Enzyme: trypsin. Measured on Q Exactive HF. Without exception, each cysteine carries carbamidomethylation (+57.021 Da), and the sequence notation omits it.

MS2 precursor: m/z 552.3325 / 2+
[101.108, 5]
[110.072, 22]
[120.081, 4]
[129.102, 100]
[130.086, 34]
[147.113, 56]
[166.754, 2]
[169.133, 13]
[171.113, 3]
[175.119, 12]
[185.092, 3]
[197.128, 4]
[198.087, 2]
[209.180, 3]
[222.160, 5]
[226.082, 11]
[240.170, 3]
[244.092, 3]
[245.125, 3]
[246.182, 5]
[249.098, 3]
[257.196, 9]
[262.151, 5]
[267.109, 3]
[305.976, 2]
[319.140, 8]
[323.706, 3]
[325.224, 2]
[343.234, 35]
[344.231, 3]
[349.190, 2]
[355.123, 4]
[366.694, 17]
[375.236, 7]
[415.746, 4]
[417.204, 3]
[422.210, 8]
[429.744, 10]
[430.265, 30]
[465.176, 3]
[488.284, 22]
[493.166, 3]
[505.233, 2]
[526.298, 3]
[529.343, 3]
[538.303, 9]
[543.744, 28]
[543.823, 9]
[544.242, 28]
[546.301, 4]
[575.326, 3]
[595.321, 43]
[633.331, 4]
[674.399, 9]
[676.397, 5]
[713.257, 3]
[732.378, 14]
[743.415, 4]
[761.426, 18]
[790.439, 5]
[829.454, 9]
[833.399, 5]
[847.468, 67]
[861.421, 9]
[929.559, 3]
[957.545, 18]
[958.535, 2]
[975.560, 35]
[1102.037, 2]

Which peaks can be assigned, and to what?
m/z 129.102: y1-H2O
m/z 847.468: y8
m/z 147.113: y1
m/z 975.560: y9
m/z 343.234: y3
m/z 130.086: y1-NH3
m/z 430.265: y4
m/z 488.284: y9++
m/z 957.545: b9
m/z 761.426: b7
m/z 169.133: int(PV-CO)
m/z 429.744: b8++
m/z 674.399: b6
m/z 829.454: y8-H2O
m/z 543.823: prec-NH3++
m/z 257.196: b2
m/z 319.140: int(GNF)
m/z 246.182: y2
m/z 790.439: y7
m/z 101.108: a1
m/z 676.397: y6
m/z 197.128: int(PV)
m/z 743.415: b7-H2O
m/z 120.081: immonium F
m/z 185.092: int(SP)
m/z 929.559: a9
m/z 240.170: b2-NH3
m/z 575.326: b5
m/z 529.343: y5
m/z 325.224: y3-H2O
m/z 958.535: y9-NH3

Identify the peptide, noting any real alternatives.
KKGNFVSPVK
ID confidence: 0.99
Probable second peptide in the scan: QDEHGYISR (2+), giving y1 175.119, b2 244.092, y2 262.151, y3 375.236, y5 595.321, y6 732.378, y7 861.421